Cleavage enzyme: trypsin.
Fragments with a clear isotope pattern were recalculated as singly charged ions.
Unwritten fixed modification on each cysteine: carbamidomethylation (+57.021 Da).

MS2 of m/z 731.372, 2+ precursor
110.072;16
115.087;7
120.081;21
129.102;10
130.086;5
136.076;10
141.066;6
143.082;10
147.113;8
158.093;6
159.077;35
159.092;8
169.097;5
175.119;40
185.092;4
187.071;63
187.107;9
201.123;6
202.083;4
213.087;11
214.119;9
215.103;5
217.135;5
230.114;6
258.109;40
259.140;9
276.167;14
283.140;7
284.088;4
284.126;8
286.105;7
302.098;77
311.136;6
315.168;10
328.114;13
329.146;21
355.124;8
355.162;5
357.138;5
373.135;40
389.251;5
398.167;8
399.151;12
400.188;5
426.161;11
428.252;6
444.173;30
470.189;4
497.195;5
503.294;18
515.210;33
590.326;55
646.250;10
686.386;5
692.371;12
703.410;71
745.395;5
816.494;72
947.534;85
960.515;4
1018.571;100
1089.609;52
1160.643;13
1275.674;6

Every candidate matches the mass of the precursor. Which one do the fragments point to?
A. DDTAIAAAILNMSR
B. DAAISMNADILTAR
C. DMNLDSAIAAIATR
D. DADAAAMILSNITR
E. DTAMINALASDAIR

Result: D, DADAAAMILSNITR. Matched b and y ions stand at 1 for A, 4 for B, 2 for C, 18 for D and 1 for E.

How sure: 99%
Fragment annotation:
m/z 115.09: int AA-CO
m/z 143.08: int AA
m/z 158.09: y1-NH3
m/z 159.08: a2
m/z 175.12: y1
m/z 187.07: b2
m/z 201.12: int LS
m/z 202.08: int SN
m/z 214.12: int AAA
m/z 258.11: int ADA
m/z 259.14: y2-NH3
m/z 276.17: y2
m/z 284.09: b3-H2O
m/z 302.10: b3
m/z 315.17: int LSN
m/z 329.15: int ADAA
m/z 355.12: b4-H2O
m/z 373.14: b4
m/z 389.25: y3
m/z 426.16: b5-H2O
m/z 428.25: int ILSN
m/z 444.17: b5
m/z 497.20: b6-H2O
m/z 503.29: y4
m/z 515.21: b6
m/z 590.33: y5
m/z 646.25: b7
m/z 686.39: y6-NH3
m/z 703.41: y6
m/z 816.49: y7
m/z 947.53: y8
m/z 1018.57: y9
m/z 1089.61: y10
m/z 1160.64: y11
m/z 1275.67: y12